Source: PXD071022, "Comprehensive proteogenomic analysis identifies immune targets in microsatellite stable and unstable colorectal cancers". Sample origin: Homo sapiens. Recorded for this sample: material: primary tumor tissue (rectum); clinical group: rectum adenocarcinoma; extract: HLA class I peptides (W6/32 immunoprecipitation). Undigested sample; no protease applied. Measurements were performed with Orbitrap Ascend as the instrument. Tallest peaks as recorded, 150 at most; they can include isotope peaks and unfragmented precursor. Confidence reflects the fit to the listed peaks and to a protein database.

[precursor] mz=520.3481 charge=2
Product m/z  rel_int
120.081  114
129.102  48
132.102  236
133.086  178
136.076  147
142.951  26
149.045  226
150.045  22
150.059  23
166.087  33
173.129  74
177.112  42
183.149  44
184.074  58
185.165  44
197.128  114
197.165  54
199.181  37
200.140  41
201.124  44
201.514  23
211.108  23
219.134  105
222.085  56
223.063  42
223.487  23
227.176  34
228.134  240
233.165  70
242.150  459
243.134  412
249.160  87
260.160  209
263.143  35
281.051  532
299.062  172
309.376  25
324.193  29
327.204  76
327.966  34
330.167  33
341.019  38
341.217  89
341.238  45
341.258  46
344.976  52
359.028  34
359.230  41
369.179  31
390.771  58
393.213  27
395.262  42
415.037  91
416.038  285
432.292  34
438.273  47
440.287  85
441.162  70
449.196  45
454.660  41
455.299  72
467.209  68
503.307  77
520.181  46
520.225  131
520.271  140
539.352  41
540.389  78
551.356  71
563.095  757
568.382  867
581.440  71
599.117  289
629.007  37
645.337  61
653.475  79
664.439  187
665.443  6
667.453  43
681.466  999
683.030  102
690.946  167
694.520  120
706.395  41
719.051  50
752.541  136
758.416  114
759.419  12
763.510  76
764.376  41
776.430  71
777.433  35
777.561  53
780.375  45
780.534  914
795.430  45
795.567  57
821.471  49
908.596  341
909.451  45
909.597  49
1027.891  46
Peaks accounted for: 132.102 (y1 +L); 260.160 (y2 +Q); 359.230 (y3 +V); 341.258 (b3 +KLV); 455.299 (b4 +N); 568.382 (b5 +I); 681.466 (b6 +L); 341.238 (b6(2+)); 780.534 (b7 +V); 390.771 (b7(2+)); 908.596 (b8 +Q); 242.150 (y2-18); 243.134 (y2-17); 341.217 (y3-18); 438.273 (b4-17); 551.356 (b5-17); 664.439 (b6-17); 763.510 (b7-17); 540.389 (a5); 653.475 (a6); 752.541 (a7); 327.204 (int(LVN)); 440.287 (int(LVNI)); 665.443 (b6-17+i); 909.597 (b8+i)
ID: KLVNILVQL
Confidence: confident
Lower-ranked matches: none found
Mods: none; Calculated mass: 1038.6801 Da; Mass error: +1.5 ppm; Source protein: Dual E2 ubiquitin-conjugating enzyme/E3 ubiquitin-protein ligase BIRC6 (BIRC6, Q9NR09); Protein positions: 2924-2932; Organism: Homo sapiens; Precursor neutral mass: 1038.682 Da; Residues the ladder does not order: K1-V3